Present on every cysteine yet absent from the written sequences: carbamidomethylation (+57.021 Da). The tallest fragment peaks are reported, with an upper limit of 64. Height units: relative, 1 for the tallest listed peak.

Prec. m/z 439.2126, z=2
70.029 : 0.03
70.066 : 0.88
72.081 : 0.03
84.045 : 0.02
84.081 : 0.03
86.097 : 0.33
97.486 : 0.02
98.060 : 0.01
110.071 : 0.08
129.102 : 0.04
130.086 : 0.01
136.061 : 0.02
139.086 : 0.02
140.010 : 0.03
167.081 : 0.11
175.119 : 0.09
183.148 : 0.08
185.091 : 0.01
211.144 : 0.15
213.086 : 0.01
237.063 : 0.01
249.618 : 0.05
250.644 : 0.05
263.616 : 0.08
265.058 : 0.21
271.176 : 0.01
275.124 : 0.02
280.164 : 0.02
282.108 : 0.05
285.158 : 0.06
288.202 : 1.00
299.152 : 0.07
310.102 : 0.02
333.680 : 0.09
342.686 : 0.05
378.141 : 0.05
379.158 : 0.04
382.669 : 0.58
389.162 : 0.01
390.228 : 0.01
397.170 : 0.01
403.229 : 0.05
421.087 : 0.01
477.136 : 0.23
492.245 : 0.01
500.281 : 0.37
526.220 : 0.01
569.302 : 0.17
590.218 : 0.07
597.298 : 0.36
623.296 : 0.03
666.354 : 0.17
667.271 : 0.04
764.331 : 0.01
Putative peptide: LPS[+79.9663]PDIR 99%
Chemical formula: C35H61N10O14P | Calculated mass: 876.4106 Da | Precursor mass error: +0.0 ppm | Explained intensity: 78% | Cleavages seen: 6 of 6 | Measured neutral mass: 876.411 Da | Order not shown by the fragments: none
What each peak is: y(1) 175.119, y(2) 288.202, y(3) 403.229, y(4) 500.281, y(4)++ 250.644, y(6) 764.331, y(6)++ 382.669, b(2) 211.144, b(3) 378.141, b(5) 590.218, y(2)-NH3 271.176, y(5)-H3PO4 569.302, y(5)-H3PO4++ 285.158, y(6)-H3PO4 666.354, y(6)-H3PO4++ 333.680, b(3)-H3PO4 280.164, b(5)-H3PO4 492.245, a(2) 183.148, int PD-CO 185.091, int PD 213.086, int PS[+79.9663]-CO 237.063, int PS[+79.9663] 265.058, int PS[+79.9663]PD 477.136, immonium P 70.066, immonium L/I 86.097

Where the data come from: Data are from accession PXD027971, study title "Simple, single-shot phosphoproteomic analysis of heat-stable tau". Species in the dataset: Macaca mulatta and Rattus norvegicus. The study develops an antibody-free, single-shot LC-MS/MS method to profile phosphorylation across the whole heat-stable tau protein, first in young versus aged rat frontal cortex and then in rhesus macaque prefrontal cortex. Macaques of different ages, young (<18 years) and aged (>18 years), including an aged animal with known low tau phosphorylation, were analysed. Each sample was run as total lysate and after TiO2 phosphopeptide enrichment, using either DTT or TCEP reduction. Proteins were cut into peptides with trypsin. The peptides were measured on Q Exactive.